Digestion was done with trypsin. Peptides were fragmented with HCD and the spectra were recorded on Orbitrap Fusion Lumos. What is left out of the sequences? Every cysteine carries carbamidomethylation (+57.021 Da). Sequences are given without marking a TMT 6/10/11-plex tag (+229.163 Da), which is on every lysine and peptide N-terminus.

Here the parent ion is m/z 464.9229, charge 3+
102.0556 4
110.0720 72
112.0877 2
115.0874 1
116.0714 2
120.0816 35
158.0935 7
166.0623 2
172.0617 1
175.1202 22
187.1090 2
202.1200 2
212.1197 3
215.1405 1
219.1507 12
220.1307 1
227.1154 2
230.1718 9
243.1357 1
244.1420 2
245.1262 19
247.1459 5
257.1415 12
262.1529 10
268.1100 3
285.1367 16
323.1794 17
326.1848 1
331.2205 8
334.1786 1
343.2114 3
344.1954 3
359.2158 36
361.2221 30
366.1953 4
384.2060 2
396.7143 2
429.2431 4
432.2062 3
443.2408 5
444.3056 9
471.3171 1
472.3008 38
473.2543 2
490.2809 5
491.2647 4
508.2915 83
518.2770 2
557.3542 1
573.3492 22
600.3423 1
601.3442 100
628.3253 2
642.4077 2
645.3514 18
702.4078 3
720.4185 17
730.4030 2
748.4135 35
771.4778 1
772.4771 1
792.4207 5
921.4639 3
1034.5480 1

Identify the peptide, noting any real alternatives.
1) ELEFHFVSR - 0.99

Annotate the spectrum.
175.12 is y1, 262.15 is y2, 361.22 is y3, 508.29 is y4, 645.35 is y5, 323.18 is y5^2+, 792.42 is y6, 396.71 is y6^2+, 921.46 is y7, 1034.55 is y8, 359.22 is b1, 472.30 is b2, 601.34 is b3, 748.41 is b4, 443.24 is b5^2+, 158.09 is y1-NH3, 244.14 is y2-H2O, 245.13 is y2-NH3, 343.21 is y3-H2O, 344.20 is y3-NH3, 490.28 is y4-H2O, 491.26 is y4-NH3, 628.33 is y5-NH3, 730.40 is b4-H2O, 331.22 is a1, 444.31 is a2, 573.35 is a3, 720.42 is a4, 187.11 is int VS, 215.14 is int LE-CO, 219.15 is int FV-CO, 243.14 is int LE, 247.15 is int FV, 257.14 is int FH-CO, 285.14 is int FH, 334.18 is int FVS, 384.21 is int HFV, 432.21 is int FHF, 102.06 is E immonium, 110.07 is H immonium, 112.09 is R-NH3 immonium, 120.08 is F immonium, 230.17 is tag ion

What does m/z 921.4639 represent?
Assignment for m/z 921.4639: y7, i.e. the last 7 residues (EFHFVSR), charge 1+.

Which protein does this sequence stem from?
Lon protease (lon, B8FVH1), residues 751 to 759.

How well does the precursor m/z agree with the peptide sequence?
The theoretical value, m/z 464.9206, yields a relative error of +4.9 ppm.

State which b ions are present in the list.
b1, b2, b3, b4 and b5.